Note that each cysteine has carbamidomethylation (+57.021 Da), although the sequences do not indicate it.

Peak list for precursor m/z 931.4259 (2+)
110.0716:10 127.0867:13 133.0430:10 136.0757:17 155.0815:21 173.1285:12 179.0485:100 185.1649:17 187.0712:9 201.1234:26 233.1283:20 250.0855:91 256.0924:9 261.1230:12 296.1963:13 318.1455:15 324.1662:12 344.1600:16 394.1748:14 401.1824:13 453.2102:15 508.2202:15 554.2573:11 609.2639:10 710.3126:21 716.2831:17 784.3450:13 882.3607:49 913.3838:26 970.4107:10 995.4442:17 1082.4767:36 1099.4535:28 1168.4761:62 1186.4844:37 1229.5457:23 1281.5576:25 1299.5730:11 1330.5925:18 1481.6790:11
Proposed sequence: SVHETTEEGESLLSLAC (confidence 99%)
Chemical formula: C76H124N20O32S
Calculated monoisotopic mass: 1860.8411 Da
Explained intensity: 57%
Cleavages seen: 11 of 16
Precursor neutral mass: 1860.837 Da
Specificity: one end was not made by the enzyme
Residues the ladder does not order: S1-H3, T6-E7, L13-L15
Peak assignments: 110.0716 Imm-H, 133.0430 Imm-C(cam), 173.1285 internal-SL-CO, 179.0485 y1, 187.0712 internal-EG, 201.1234 internal-SL, 250.0855 y2, 324.1662 b3, 453.2102 b4, 554.2573 b5, 784.3450 b7, 913.3838 b8, 970.4107 b9, 1099.4535 b10, 1168.4761 b11-H2O, 1186.4844 b11, 1281.5576 b12-H2O, 1299.5730 b12, 1481.6790 b14-H2O

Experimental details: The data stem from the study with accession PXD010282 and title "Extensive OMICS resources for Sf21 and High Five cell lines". The study covers Spodoptera frugiperda and Trichoplusia ni. Conditions of this sample: strain: Sf21; material: cells; extract: tryptic peptides, high pH reversed-phase prefractionated; method: MaxQuant Andromeda peak list, HCD FTMS. Protease for the digest: trypsin. Fragment m/z values are singly charged equivalents where a charge could be assigned, and as recorded otherwise.